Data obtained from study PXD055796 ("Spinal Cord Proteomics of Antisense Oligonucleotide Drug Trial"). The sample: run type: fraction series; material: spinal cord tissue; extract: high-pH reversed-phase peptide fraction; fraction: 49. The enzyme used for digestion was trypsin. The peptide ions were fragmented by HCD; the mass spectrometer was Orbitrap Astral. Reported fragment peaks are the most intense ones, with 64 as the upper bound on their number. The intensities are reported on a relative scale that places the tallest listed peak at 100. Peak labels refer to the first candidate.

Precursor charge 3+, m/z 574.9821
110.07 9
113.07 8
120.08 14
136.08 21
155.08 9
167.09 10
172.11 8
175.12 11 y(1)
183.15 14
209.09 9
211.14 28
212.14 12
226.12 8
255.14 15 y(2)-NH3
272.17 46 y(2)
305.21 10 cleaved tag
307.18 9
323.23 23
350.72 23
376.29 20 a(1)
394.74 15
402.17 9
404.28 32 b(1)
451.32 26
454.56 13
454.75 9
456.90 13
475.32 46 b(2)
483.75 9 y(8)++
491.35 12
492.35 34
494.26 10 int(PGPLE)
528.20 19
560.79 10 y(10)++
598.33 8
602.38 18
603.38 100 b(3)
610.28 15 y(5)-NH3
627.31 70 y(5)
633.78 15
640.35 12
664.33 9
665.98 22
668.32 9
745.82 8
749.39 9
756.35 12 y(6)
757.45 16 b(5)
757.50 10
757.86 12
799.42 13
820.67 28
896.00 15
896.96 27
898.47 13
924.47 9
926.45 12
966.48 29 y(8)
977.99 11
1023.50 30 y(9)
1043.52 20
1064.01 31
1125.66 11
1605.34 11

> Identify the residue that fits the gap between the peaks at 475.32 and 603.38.
Measured gap 128.06 versus residue mass 128.06: a match to glutamine (Q).

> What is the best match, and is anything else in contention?
[TMTpro]-VAQPGPLEPEEPR
Confidence: 0.99

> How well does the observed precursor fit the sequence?
The error is -1.6 ppm relative to the theoretical m/z of 574.9830.